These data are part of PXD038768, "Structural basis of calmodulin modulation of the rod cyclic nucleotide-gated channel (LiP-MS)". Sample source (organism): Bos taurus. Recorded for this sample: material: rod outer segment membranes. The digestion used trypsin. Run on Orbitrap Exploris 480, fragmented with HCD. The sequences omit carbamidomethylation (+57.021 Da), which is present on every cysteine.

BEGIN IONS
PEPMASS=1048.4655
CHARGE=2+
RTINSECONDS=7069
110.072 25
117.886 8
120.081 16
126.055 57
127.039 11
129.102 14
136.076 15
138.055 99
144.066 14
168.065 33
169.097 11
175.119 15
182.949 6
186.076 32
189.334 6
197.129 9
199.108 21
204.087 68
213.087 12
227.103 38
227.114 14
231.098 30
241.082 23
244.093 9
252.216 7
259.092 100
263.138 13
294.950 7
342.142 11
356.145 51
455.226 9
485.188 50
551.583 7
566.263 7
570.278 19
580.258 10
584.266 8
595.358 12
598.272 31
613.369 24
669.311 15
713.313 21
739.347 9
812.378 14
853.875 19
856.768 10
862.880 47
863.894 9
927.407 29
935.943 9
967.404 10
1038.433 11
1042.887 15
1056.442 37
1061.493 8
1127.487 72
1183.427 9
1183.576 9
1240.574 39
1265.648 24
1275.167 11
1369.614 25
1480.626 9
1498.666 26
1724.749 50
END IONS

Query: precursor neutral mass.
The neutral mass is 2094.916 Da, from (m/z − 1.00728) × 2.

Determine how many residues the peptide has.
A total of 18 residues.

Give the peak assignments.
110.072 [imm H], 199.108 [internal-PE-CO], 227.103 [internal-PE], 227.114 [y2], 231.098 [a2], 241.082 [b2-H2O], 259.092 [b2], 342.142 [y3], 356.145 [internal-PEE], 455.226 [y4], 485.188 [internal-PEEE], 566.263 [y5-H2O], 570.278 [a5], 580.258 [b5-H2O], 584.266 [y5], 598.272 [b5], 669.311 [internal-PEEELA], 713.313 [y6], 812.378 [y7], 853.875 [y15-H2O^2], 862.880 [y15^2], 927.407 [y8], 1038.433 [y9-H2O], 1056.442 [y9], 1127.487 [y10], 1240.574 [y11], 1369.614 [y12], 1498.666 [y13], 1724.749 [y15]

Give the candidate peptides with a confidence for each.
EEIPEEELAEDVEEIDHA
Estimated confidence: secure, 99%

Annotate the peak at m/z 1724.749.
Assignment for m/z 1724.749: y15, i.e. the last 15 residues (PEEELAEDVEEIDHA), charge 1+.

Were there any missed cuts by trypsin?
No site was missed.

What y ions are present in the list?
y2, y3, y4, y5, y6, y7, y8, y9, y10, y11, y12, y13 and y15.